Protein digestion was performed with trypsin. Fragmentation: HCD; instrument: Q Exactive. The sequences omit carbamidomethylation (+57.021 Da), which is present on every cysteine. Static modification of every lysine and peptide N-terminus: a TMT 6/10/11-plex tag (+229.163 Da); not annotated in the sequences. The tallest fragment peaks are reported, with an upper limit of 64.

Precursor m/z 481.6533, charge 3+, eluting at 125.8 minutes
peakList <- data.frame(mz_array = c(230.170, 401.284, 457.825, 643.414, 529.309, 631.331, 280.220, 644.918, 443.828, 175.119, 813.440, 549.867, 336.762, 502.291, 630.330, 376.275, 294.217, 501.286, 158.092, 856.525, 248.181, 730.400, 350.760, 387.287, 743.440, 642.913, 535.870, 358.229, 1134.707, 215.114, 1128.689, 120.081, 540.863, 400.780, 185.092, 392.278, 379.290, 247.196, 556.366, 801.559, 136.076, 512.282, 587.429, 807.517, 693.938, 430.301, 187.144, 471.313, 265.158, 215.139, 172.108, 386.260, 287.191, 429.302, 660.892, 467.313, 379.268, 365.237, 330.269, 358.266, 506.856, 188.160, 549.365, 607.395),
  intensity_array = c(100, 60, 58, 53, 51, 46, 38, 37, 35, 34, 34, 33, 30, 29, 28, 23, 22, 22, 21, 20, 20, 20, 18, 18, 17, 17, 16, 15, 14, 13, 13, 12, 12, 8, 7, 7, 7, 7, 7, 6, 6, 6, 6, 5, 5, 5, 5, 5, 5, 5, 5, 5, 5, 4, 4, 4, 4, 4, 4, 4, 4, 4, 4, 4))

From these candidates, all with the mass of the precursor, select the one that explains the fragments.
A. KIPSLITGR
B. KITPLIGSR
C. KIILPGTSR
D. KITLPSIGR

Pick D, KITLPSIGR.

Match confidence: 99%
Explained peaks: {"y1-NH3": 158.092, "y1": 175.119, "y2-NH3": 215.114, "tag ion": 230.170, "y5++": 265.158, "b1++": 294.217, "b2++": 350.760, "b3-H2O++": 392.278, "b3++": 401.284, "b4++": 457.825, "y5-NH3": 512.282, "y5": 529.309, "b6-H2O++": 540.863, "b6++": 549.867, "b1": 587.429, "y7": 743.440, "b3": 801.559, "y8": 856.525}